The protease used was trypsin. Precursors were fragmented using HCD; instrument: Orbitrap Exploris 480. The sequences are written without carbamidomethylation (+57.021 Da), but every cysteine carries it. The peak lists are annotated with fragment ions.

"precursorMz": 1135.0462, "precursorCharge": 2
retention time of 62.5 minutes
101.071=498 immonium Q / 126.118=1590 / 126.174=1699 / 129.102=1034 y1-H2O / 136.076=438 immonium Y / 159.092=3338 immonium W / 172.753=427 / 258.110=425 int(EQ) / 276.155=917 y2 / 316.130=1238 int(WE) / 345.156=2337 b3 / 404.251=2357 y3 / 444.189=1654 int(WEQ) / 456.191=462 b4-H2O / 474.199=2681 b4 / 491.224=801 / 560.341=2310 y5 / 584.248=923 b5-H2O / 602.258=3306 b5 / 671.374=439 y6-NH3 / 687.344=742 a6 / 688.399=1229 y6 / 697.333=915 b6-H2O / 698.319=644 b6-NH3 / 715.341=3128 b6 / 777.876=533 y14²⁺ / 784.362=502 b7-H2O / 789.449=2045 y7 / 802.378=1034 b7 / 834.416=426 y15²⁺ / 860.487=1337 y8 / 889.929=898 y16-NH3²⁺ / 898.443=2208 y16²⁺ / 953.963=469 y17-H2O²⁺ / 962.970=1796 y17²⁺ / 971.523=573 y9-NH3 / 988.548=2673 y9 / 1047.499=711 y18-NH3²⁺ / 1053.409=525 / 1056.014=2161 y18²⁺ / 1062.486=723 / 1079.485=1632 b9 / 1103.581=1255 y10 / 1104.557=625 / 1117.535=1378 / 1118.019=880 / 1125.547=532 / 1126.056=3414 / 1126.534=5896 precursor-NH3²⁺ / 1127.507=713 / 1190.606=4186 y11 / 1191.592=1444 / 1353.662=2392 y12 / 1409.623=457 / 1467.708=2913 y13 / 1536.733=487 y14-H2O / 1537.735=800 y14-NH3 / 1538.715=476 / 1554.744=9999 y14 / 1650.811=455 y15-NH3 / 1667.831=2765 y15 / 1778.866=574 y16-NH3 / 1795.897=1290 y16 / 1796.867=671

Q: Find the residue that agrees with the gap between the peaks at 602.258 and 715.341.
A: The step is 113.083; leucine or isoleucine (L/I) has residue mass 113.084 and matches it.

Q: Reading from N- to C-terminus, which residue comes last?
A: It is lysine (K).

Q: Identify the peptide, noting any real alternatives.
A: SAWEQISNYSDQATQGVKEK
Match probability: 99%